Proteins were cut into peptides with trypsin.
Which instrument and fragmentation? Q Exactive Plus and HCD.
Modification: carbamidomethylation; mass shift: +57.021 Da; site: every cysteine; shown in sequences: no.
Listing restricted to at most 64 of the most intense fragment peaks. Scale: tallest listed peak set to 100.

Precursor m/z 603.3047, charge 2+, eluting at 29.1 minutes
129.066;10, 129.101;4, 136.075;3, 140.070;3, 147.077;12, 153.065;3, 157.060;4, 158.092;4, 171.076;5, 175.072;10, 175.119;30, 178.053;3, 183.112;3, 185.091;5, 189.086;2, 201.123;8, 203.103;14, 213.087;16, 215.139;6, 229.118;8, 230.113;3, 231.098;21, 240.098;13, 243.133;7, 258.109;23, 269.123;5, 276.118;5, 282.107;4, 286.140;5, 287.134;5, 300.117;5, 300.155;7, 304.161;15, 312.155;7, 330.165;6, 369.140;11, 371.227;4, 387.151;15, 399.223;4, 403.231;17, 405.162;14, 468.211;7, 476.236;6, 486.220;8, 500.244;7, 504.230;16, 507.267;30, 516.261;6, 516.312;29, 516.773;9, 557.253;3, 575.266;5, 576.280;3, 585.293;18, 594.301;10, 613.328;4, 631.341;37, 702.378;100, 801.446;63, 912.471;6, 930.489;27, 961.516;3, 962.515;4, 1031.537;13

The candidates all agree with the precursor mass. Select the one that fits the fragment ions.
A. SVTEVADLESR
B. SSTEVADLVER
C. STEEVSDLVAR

Answer: B
b and y ion matches: 2 for A, 14 for B and 2 for C.

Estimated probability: 99%
Annotated peaks:
* 702.378 = y(6)
* 801.446 = y(7)
* 631.341 = y(5)
* 507.267 = y(9)-H2O++
* 175.119 = y(1)
* 516.312 = y(4)
* 930.489 = y(8)
* 258.109 = b(3)-H2O
* 231.098 = internal TE
* 403.231 = y(3)
* 213.087 = internal TE-H2O
* 504.230 = b(5)
* 304.161 = y(2)
* 387.151 = b(4)-H2O
* 405.162 = b(4)
* 203.103 = internal TE-CO
* 1031.537 = y(9)
* 147.077 = a(2)
* 594.301 = precursor-H2O++
* 175.072 = b(2)
* 201.123 = internal EV-CO
* 229.118 = internal EV
* 486.220 = b(5)-H2O
* 300.155 = internal EVA
* 312.155 = internal TEV-H2O
* 330.165 = internal TEV
* 912.471 = y(8)-H2O
* 476.236 = a(5)
* 286.140 = internal VAD
* 171.076 = internal ST-H2O
* 276.118 = b(3)
* 575.266 = b(6)
* 287.134 = y(2)-NH3
* 613.328 = y(5)-H2O
* 399.223 = internal VADL
* 158.092 = y(1)-NH3
* 157.060 = b(2)-H2O
* 557.253 = b(6)-H2O
* 189.086 = internal ST